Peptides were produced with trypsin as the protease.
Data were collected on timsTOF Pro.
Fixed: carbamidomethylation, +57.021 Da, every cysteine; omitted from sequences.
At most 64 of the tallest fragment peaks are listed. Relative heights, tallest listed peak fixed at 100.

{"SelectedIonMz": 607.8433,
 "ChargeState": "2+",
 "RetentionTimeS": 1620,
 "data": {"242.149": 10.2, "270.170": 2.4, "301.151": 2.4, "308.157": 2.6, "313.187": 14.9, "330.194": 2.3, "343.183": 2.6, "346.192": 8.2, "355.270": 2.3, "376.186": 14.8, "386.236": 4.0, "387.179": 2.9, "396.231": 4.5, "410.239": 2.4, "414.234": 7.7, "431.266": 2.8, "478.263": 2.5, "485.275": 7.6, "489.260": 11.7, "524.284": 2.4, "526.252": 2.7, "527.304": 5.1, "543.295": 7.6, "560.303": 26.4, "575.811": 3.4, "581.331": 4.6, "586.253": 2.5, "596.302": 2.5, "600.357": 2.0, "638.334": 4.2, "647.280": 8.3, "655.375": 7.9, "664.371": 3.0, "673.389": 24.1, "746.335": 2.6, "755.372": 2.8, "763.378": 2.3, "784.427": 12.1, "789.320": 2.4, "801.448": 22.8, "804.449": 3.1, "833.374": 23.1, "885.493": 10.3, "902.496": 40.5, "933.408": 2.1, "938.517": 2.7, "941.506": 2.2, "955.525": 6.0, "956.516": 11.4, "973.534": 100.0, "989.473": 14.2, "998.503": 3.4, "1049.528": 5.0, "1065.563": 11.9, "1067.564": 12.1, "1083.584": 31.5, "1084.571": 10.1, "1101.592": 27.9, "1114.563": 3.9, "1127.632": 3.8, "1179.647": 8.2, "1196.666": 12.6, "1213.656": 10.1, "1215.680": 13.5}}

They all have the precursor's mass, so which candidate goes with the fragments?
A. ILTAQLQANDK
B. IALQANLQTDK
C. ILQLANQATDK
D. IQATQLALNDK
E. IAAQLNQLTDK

Option D.

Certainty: 99%
Peaks accounted for:
mz,ion
242.149,b2
301.151,QAT internal
313.187,b3
376.186,y3
396.231,b4-H2O
414.234,b4
478.263,y9-H2O^2+
489.260,y4
524.284,b5-H2O
560.303,y5
655.375,b6
673.389,y6
784.427,y7-NH3
801.448,y7
902.496,y8
955.525,y9-H2O
956.516,y9-NH3
973.534,y9
1083.584,y10-H2O
1084.571,y10-NH3
1101.592,y10